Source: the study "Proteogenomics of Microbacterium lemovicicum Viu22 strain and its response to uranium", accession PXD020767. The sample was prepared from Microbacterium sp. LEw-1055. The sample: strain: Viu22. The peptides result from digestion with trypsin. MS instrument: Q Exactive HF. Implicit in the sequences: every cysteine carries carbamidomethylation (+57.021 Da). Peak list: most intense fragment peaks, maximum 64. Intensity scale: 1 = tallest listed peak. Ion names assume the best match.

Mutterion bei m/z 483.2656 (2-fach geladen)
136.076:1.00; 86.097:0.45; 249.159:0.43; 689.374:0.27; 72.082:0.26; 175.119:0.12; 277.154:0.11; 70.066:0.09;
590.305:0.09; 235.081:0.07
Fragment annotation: 175.119 (y1+); 590.305 (y5+); 689.374 (y6+); 277.154 (b2+); 249.159 (a2+); 72.082 (immonium V); 86.097 (immonium L/I); 136.076 (immonium Y)
Hits:
1. YLVAMNVR - 90%
PTMs: none
Calculated mass: 964.5164 Da
Precursor error: +0.2 ppm
Cleavages seen: 3 of 7
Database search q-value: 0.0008
Observed mass: 964.517 Da
Order not shown by the fragments: Y1-L2, A4-V7